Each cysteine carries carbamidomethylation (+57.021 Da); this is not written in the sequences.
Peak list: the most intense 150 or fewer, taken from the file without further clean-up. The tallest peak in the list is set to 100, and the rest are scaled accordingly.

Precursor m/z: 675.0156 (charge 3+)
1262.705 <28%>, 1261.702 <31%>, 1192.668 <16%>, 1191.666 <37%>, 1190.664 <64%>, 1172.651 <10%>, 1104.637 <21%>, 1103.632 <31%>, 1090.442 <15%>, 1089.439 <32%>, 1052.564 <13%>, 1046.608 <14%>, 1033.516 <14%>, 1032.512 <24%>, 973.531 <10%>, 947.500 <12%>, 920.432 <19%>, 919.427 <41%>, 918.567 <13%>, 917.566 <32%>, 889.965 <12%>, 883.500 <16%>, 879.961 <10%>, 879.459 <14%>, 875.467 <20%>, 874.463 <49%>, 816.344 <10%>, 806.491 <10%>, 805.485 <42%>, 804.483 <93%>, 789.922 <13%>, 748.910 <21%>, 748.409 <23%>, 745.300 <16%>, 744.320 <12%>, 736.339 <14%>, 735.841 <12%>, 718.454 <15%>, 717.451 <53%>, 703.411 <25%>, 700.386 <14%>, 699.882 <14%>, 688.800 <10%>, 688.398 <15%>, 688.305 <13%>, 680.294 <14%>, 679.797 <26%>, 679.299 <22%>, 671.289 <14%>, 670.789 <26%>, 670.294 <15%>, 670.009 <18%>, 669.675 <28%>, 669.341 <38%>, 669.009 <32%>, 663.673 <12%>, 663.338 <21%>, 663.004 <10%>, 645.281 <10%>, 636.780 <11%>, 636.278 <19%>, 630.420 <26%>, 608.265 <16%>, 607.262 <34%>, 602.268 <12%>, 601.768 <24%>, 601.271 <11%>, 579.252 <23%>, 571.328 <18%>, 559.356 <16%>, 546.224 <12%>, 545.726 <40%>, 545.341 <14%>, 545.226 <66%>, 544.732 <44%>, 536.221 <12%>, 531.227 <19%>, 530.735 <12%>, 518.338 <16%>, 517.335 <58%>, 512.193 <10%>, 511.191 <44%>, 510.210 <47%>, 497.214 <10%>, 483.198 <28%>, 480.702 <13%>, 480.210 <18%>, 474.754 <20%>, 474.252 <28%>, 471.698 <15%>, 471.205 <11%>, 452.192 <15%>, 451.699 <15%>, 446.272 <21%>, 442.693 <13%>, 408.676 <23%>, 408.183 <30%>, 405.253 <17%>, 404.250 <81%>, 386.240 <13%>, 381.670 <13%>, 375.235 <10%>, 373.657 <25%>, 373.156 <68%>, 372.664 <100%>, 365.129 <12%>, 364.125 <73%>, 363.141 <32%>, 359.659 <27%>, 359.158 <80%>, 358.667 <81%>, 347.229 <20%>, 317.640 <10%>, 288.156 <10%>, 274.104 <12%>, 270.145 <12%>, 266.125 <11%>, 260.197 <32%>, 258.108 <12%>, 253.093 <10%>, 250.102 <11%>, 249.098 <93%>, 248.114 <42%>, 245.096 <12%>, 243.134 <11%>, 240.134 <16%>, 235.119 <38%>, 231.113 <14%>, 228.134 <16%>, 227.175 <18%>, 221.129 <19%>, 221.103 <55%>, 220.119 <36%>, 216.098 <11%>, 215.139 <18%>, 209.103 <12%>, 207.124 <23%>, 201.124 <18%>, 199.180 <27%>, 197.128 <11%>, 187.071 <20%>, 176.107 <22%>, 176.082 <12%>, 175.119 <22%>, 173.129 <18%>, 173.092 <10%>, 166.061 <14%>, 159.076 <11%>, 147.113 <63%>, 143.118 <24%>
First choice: QHDFPHASGELSSLIGSIK (99%)
Modifications: none | Formula: C89H139N25O29 | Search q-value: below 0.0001 | Protein match: Fructose-1,6-bisphosphatase class 1 (fbp, B6EPV3) | Protein positions: 15-33 | Organism: Aliivibrio salmonicida
Peaks accounted for:
y1	147.11
int. AS	159.08
int. LS-CO	173.13
int. GE	187.07
int. LI-CO	199.18
int. LS	201.12
int. PH-CO	207.12
int. HA	209.10
int. EL-CO	215.14
int. ASG	216.10
int. LI	227.18
int. PH	235.12
int. EL	243.13
b2-H2O	248.11
b2-NH3	249.10
b2-NH3 isotope	250.10
int. HD	253.09
y2	260.20
b2	266.13
int. LSS-H2O	270.15
int. SGE	274.10
int. LSS	288.16
y3	347.23
b3-H2O	363.14
b3-NH3	364.13
b3-NH3 isotope	365.13
b6-H2O++	372.66
b6-NH3++	373.16
b6-NH3++ isotope	373.66
b6++	381.67
y4-H2O	386.24
y4	404.25
y4 isotope	405.25
b7-H2O++	408.18
b7-NH3++	408.68
b8-H2O++	451.70
b8-NH3++	452.19
b9-H2O++	480.21
b9-NH3++	480.70
int. HDFP	497.21
b4-H2O	510.21
b4-NH3	511.19
b4-NH3 isotope	512.19
y5	517.34
y5 isotope	518.34
b10-H2O++	544.73
b10-NH3++	545.23
b10-NH3++ isotope	545.73
b10-NH3++ 2nd isotope	546.22
int. PHASGE	579.25
b11-H2O++	601.27
b11-NH3++	601.77
b11-NH3++ isotope	602.27
b5-H2O	607.26
b5-H2O isotope	608.27
y6	630.42
b12-NH3++	645.28
parent-H2O+++	669.01
parent-H2O+++ isotope	669.34
parent-H2O+++ 2nd isotope	669.68
parent-H2O+++ 3rd isotope	670.01
b13-H2O++	688.31
y14++	699.88
y14++ isotope	700.39
y7	717.45
y7 isotope	718.45
b6-H2O	744.32
b6-NH3	745.30
y15++	748.41
y15++ isotope	748.91
y8	804.48
y8 isotope	805.49
y8 2nd isotope	806.49
b7-NH3	816.34
y17++	879.46
y17++ isotope	879.96
y9	917.57
y9 isotope	918.57
y10	1046.61
b10-NH3	1089.44
b10-NH3 isotope	1090.44
y11	1103.63
y11 isotope	1104.64
y12-H2O	1172.65
y12	1190.66
y12 isotope	1191.67
y12 2nd isotope	1192.67
y13	1261.70
y13 isotope	1262.71

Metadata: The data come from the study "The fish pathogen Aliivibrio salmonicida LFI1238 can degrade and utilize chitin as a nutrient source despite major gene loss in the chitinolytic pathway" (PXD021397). organism=Aliivibrio salmonicida LFI1238. Sample conditions: strain: LFI1238; medium: minimal medium with 1% beta-chitin as sole carbon source; time: mid-exponential phase. Enzymatic digestion was performed using trypsin. Acquisition details: instrument Q Exactive, fragmentation HCD.